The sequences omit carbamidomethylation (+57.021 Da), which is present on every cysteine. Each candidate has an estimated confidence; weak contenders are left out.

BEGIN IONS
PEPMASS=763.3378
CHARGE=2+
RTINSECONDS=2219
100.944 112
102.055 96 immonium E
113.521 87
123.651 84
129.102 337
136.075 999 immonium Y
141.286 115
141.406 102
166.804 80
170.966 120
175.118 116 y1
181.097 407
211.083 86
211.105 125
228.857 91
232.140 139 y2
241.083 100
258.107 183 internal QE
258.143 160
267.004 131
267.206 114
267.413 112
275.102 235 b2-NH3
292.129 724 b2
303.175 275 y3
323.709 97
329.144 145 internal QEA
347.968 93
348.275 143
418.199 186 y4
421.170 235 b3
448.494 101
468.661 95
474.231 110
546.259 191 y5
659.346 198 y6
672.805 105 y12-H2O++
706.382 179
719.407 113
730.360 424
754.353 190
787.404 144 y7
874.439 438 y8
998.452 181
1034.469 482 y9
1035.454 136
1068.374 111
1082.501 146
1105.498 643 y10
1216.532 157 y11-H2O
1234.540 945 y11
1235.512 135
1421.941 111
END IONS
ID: YQEACSQLQDAGR - 0.99
Calculated monoisotopic mass: 1524.6627 Da | Mass error: -1.1 ppm | Matched intensity: 58% | Measured neutral mass: 1524.661 Da | Order not fixed by the main ion series: Y1-Q2

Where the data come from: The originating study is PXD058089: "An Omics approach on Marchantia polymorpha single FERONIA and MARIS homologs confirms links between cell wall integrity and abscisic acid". Derived from Marchantia polymorpha. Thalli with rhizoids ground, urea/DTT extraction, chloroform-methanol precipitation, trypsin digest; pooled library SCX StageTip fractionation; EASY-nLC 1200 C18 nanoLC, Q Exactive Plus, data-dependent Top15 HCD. Sample conditions: run type: fraction series; material: thallus with rhizoids; pooled conditions: Tak-1, Tak-2, Mpfer-1, Mpmri-1; extract: strong cation exchange fractionation; fraction: SCX fraction 5. Protease for the digest: trypsin. Recorded with HCD fragmentation (instrument: Q Exactive Plus).